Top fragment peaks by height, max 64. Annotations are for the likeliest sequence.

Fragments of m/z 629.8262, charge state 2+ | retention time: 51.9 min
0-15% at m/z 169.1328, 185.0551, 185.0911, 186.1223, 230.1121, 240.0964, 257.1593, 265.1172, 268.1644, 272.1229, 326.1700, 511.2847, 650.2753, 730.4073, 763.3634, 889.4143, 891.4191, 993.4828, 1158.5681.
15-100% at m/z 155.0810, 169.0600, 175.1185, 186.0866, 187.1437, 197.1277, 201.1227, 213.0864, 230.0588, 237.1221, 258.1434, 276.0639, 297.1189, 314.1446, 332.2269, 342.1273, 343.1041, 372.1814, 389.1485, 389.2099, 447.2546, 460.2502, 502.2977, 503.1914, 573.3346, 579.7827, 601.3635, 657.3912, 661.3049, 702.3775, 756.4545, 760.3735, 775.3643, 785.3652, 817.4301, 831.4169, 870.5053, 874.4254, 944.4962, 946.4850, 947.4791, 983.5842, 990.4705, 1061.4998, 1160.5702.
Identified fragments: 332.2269 -> y3; 447.2546 -> y4; 657.3912 -> y6; 756.4545 -> y7; 870.5053 -> y8; 983.5842 -> y9; 276.0639 -> b2; 389.1485 -> b3; 503.1914 -> b4; 326.1700 -> internal PLD; 511.2847 -> internal PLDGK
Best match: C[Carbamidomethyl]DLNVPLDGKK
Est. probability: 99%
Molecular formula: C53H91N15O18S
Monoisotopic mass: 1257.6387 Da
Mass error: -0.7 ppm
Backbone bonds with an ion: 6 of 10
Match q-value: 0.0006
Further peaks fit a co-eluting peptide: VPDESEVVVER (2+), giving 175.1185 -> y1; 197.1277 -> b2; 502.2977 -> y4; 601.3635 -> y5; 730.4073 -> y6; 946.4850 -> y8

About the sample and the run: Digestion: trypsin. Acquisition details: instrument Q Exactive, fragmentation HCD.